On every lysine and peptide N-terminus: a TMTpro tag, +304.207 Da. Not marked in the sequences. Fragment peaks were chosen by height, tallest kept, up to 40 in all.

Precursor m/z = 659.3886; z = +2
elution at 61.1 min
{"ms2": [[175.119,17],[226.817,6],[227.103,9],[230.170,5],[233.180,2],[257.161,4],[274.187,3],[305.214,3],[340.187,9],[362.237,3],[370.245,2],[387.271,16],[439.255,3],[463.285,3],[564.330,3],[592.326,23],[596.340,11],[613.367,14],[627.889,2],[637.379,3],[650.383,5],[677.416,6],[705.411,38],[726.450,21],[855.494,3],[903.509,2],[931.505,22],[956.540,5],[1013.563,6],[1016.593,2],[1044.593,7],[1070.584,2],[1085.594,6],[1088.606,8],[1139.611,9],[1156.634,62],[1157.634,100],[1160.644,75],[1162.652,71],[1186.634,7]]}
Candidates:
  GTEIPEIVR, almost certain, 99%
Modifications: only the fixed ones
Precursor error: +0.1 ppm
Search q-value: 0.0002
Neutral mass: 1316.763 Da
Ion assignments: y1 175.119 | y2 274.187 | y3 387.271 | y5 613.367 | y6 726.450 | y7 855.494 | y8 956.540 | b1 362.237 | b2 463.285 | b3 592.326 | b4 705.411 | b6 931.505 | b7 1044.593 | y2-NH3 257.161 | y3-NH3 370.245 | y5-NH3 596.340 | a3 564.330 | a4 677.416 | a6 903.509 | a7 1016.593 | precursor-H2O^2 650.383 | internal-EIP 340.187 | internal-PEIV 439.255 | whole tag 305.214

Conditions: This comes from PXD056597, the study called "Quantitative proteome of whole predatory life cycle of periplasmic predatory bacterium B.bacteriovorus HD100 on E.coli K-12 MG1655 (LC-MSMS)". Sample origin: Bdellovibrio bacteriovorus HD100. Recorded for this sample: strain: HD100 and K-12 MG1655; material: cell pellet; genotype: wild type; medium: Ca/HEPES buffer. Cleavage enzyme: trypsin. Data acquired on Orbitrap Fusion Lumos.